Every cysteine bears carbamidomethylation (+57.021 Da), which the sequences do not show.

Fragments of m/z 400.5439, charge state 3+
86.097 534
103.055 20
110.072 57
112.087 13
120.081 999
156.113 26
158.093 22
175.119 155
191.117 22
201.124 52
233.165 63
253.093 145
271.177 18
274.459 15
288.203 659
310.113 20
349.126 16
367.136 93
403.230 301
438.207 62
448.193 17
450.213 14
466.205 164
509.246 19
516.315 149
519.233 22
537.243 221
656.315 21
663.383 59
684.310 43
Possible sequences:
  DHGGVAFIDLR: 0.99
Mods: none
Elemental formula: C53H82N16O16
Theoretical neutral mass: 1198.6095 Da
Precursor mass error: +0.3 ppm
Backbone bonds with an ion: 9 of 10
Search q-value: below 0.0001
Source protein: Aspartate--tRNA ligase (aspS, A0ACD4B8C9)
Measured neutral mass: 1198.610 Da
Annotated peaks: 86.10 is Imm-L/I, 110.07 is Imm-H, 112.09 is Imm-R-NH3, 120.08 is Imm-F, 158.09 is y1-NH3, 175.12 is y1, 253.09 is b2, 271.18 is y2-NH3, 288.20 is y2, 310.11 is b3, 349.13 is b4-H2O, 367.14 is b4, 403.23 is y3, 438.21 is a5, 448.19 is b5-H2O, 466.21 is b5, 509.25 is a6, 516.32 is y4, 519.23 is b6-H2O, 537.24 is b6, 656.32 is a7, 663.38 is y5, 684.31 is b7

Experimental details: organism=Microbacterium sp. Sample details: strain: HG3. Digestion protease: trypsin. Spectra were acquired on Q Exactive HF.